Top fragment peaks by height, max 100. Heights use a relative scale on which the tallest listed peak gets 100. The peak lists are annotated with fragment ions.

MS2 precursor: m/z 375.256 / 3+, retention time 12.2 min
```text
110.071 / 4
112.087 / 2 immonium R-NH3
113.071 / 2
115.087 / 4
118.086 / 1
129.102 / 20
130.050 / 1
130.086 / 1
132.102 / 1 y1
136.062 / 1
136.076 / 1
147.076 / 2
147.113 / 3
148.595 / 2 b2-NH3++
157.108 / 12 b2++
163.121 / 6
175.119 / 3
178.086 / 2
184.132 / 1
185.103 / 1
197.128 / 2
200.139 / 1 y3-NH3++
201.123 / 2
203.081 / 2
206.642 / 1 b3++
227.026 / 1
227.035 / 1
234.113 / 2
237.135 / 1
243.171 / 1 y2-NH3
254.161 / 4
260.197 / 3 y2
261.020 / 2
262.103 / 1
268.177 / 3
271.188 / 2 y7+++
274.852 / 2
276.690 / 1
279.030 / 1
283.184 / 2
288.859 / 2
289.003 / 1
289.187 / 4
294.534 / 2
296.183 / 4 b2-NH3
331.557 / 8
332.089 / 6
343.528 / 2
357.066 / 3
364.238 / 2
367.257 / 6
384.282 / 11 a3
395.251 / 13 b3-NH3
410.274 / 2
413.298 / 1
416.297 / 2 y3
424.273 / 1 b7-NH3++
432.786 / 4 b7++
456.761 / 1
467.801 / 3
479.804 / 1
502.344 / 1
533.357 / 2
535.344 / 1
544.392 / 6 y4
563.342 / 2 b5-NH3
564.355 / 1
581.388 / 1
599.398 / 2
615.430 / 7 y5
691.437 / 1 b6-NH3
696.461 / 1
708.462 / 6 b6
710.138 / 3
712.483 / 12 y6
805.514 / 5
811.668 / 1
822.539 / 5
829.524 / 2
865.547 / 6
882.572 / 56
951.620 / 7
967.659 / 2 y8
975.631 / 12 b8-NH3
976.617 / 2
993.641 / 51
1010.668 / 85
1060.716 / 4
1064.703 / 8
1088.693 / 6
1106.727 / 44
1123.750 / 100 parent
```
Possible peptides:
1. RRVPAKRKL (prob. 0.99)
Calculated monoisotopic mass: 1122.7462 Da
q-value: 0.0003

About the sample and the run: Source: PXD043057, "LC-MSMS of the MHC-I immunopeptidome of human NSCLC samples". organism=Homo sapiens. Note that the peptides were measured with no protease digestion. Mass spectrometer: orbitrap.